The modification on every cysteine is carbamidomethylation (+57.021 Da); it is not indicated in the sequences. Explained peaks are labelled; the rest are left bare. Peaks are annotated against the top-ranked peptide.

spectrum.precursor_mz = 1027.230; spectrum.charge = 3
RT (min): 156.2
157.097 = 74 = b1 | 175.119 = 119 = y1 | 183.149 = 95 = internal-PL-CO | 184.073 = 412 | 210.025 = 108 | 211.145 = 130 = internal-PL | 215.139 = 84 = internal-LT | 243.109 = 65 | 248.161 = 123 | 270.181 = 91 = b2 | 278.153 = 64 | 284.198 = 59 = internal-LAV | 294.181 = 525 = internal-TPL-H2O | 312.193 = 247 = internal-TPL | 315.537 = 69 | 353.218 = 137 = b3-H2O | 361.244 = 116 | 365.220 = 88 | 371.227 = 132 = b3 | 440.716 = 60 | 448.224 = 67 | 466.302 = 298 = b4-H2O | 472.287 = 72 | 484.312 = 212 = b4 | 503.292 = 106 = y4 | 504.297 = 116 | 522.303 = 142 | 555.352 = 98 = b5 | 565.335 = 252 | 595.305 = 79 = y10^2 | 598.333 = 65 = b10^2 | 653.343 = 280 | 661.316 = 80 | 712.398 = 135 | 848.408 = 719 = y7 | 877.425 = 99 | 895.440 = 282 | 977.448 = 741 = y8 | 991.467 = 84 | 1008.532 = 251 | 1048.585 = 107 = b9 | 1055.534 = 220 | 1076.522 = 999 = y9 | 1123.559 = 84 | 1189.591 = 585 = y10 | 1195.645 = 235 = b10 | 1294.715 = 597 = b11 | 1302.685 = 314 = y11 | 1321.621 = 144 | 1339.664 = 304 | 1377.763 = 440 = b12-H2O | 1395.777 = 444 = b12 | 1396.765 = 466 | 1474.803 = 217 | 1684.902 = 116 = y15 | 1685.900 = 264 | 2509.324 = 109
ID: (carb)-ILTLAVEHQFVTPLTALLVESEEAKER
How sure: tentative, 60%
Measured neutral mass: 3078.668 Da

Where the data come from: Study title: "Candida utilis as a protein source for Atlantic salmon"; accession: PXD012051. The sample was sourced from Salmo salar. Recorded for this sample: material: blood plasma. Protein cleavage by trypsin. Mass spectrometer used: Q Exactive.